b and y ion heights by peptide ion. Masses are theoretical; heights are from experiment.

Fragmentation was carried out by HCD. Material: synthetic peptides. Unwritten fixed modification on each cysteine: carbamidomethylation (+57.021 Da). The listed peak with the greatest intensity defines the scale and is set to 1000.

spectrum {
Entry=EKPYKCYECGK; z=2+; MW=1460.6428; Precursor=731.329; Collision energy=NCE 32
# m/z  norm. int.  ion
147.113  30  y1
204.134  80  y2
258.145  30  b2
355.198  10  b3
364.165  130  y3
472.702  70  y7(2+)
493.208  40  y4
518.261  20  b4
554.234  50  y8(2+)
602.760  1000  y9(2+)
656.271  70  y5
666.807  120  y10(2+)
816.302  260  y6
944.396  210  y7
1098.492  20  b8
1107.460  110  y8
1204.513  610  y9
1258.523  20  b9
}

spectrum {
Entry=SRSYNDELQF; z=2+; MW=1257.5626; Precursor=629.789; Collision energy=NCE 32
# m/z  norm. int.  ion
166.086  170  y1
244.140  20  b2
294.145  70  y2
362.156  30  b6(2+)
426.678  30  b7(2+)
494.236  30  b4
608.279  80  b5
723.306  370  b6
852.348  1000  b7
965.432  360  b8
1093.491  120  b9
}

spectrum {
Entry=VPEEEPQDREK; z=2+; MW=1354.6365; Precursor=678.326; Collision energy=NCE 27
# m/z  norm. int.  ion
147.113  10  y1
197.128  60  b2
326.171  50  b3
432.257  70  y3
455.214  50  b4
515.744  30  y8(2+)
580.265  90  y9(2+)
584.256  130  b5
605.273  30  b10(2+)
628.791  1000  y10(2+)
772.395  240  y6
901.437  80  y7
924.395  30  b8
1030.480  70  y8
1080.496  10  b9
1159.523  100  y9
1209.538  10  b10
1256.575  20  y10
}

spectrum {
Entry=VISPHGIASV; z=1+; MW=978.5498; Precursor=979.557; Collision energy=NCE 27
# m/z  norm. int.  ion
534.303  290  b5
583.320  250  y6
591.325  350  b6
680.373  1000  y7
704.409  980  b7
767.405  480  y8
775.446  780  b8
862.478  290  b9
880.489  70  y9
}

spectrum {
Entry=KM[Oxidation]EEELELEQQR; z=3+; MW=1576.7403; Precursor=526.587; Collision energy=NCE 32
# m/z  norm. int.  ion
175.119  140  y1
276.138  40  b2
280.643  10  y4(2+)
303.178  170  y2
332.136  20  b5(2+)
337.185  110  y5(2+)
388.678  20  b6(2+)
405.180  40  b3
431.236  640  y3
453.200  30  b7(2+)
534.223  120  b4
560.279  1000  y4
663.265  700  b5
673.363  970  y5
776.349  440  b6
802.405  390  y6
905.392  470  b7
915.489  20  y7
1018.476  50  b8
}

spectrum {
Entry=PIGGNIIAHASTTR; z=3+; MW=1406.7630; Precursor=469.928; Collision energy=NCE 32
# m/z  norm. int.  ion
175.119  120  y1
211.144  180  b2
268.166  20  b3
276.167  30  y2
336.675  300  y6(2+)
372.193  130  y7(2+)
377.214  30  y3
428.735  130  y8(2+)
437.251  30  b9(2+)
439.230  120  b5
464.246  280  y4
485.277  80  y9(2+)
535.283  610  y5
542.299  60  y10(2+)
552.314  200  b6
570.810  90  y11(2+)
599.320  760  y12(2+)
655.862  270  y13(2+)
665.398  30  b7
672.342  590  y6
736.435  30  b8
743.379  1000  y7
856.464  600  y8
969.548  50  y9
1197.633  20  y12
}

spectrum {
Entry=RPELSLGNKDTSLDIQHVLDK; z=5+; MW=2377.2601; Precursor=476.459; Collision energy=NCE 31
# m/z  norm. int.  ion
147.113  310  y1
254.161  370  b2
262.140  210  y2
292.164  60  b5(2+)
306.179  90  y5(2+)
370.208  50  y6(2+)
375.224  250  y3
383.204  1000  b3
426.751  150  y7(2+)
434.238  20  b8(2+)
474.292  150  y4
484.264  330  y8(2+)
496.288  560  b4
504.607  60  y13(3+)
540.806  150  y9(2+)
547.293  70  b15(3+)
555.799  70  b10(2+)
561.628  290  y15(3+)
583.320  600  b5
584.322  260  y10(2+)
599.323  170  y16(3+)
606.323  40  b11(2+)
611.351  380  y5
628.334  130  y17(3+)
634.846  80  y11(2+)
649.839  40  b12(2+)
692.359  130  y12(2+)
696.404  50  b6
706.381  90  b13(2+)
739.410  230  y6
741.394  30  y20(3+)
756.407  100  y13(2+)
841.939  40  y15(2+)
852.494  100  y7
867.468  50  b8
884.465  30  b16(2+)
967.521  160  y8
1383.711  30  y12
}

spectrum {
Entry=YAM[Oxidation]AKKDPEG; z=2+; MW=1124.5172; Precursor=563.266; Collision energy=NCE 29
# m/z  norm. int.  ion
235.108  290  b2
302.135  1000  y3
382.143  100  b3
446.216  670  y8(2+)
461.229  90  b8(2+)
481.734  560  y9(2+)
525.750  480  b9(2+)
545.257  100  y5
673.352  170  y6
744.389  250  y7
824.397  730  b7
891.424  120  y8
962.461  110  y9
}